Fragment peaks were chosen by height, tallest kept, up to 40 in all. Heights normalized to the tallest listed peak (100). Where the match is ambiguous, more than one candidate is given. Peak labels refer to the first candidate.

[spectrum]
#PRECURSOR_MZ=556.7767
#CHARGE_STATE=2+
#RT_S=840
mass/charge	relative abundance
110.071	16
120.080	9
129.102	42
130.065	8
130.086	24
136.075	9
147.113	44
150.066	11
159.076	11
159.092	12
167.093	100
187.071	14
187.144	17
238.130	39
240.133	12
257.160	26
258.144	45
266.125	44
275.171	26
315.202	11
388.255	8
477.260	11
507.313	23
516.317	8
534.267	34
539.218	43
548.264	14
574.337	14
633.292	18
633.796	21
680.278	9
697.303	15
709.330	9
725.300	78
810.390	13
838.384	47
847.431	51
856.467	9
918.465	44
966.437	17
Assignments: 167.093 (a(1)), 725.300 (b(6)), 847.431 (y(7)), 838.384 (b(7)), 258.144 (y(2)-NH3), 147.113 (y(1)), 266.125 (b(2)), 918.465 (y(8)), 539.218 (b(5)), 129.102 (y(1)-H2O), 238.130 (a(2)), 275.171 (y(2)), 257.160 (y(2)-H2O), 130.086 (y(1)-NH3), 966.437 (b(8)), 110.071 (imm(H)), 697.303 (a(6)), 574.337 (y(4)), 548.264 (parent-NH3(2+)), 810.390 (a(7)), 159.092 (imm(W)), 159.076 (int. GT), 388.255 (y(3))
Sequence: H(+57.02)AGTDWIQK
Certainty: 60%
Alternative assignments: (+57.02)-HAGTDWIQK (30%)
The doubt is over which residue is modified.
Precursor neutral mass: 1111.539 Da

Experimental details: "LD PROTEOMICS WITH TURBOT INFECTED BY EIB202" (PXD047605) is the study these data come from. Taxonomy: Scophthalmus maximus. Conditions of this sample: material: liver lipid droplets; time: 48 hours post-injection; treatment: PBS injection (control). The sample was digested using trypsin. Tandem mass spectra were obtained on Q Exactive HF by means of HCD fragmentation.